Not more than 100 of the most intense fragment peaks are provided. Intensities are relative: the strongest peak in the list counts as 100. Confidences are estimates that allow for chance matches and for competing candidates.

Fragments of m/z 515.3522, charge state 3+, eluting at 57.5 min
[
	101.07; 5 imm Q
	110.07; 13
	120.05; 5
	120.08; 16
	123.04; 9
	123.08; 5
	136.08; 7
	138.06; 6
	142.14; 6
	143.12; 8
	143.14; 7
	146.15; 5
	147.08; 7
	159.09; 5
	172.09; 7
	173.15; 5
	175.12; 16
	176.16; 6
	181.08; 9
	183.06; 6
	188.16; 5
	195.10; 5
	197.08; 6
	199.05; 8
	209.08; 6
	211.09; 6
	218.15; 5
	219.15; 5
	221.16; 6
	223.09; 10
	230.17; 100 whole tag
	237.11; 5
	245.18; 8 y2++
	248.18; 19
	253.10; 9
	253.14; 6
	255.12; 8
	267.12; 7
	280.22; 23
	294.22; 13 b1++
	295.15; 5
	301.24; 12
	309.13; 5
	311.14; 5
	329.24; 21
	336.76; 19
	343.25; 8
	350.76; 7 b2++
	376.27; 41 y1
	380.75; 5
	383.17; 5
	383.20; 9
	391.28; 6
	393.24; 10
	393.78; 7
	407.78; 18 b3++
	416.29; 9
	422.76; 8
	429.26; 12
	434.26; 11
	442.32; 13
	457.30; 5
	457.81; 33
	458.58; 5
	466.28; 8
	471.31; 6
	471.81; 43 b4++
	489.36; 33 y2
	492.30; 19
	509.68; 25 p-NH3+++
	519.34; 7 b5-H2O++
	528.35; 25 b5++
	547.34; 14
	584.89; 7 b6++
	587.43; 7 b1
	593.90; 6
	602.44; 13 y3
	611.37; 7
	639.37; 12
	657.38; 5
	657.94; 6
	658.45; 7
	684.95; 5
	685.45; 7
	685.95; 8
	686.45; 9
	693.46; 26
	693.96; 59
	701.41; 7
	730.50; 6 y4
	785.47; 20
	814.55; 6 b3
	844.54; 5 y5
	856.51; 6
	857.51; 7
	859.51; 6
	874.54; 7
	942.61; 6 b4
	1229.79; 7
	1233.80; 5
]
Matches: {"(+229.16)-K(+229.16)LNQLLK(+229.16)": 0.50, "(+229.16)-K(+229.16)LNQILK(+229.16)": 0.50}
Leucine and isoleucine cannot be told apart here.
Neutral mass: 1543.035 Da

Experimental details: The sample material stems from Mus musculus. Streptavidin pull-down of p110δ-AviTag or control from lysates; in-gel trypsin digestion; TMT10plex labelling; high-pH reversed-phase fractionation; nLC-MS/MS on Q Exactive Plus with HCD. Experimental condition: material: CD4+ T cell blasts; extract: streptavidin affinity purification; mixed: p110δ-AviTag vs control pull-down, unstimulated vs TCR-stimulated. enzyme=trypsin. MS2 spectra: HCD, acquired on Q Exactive Plus.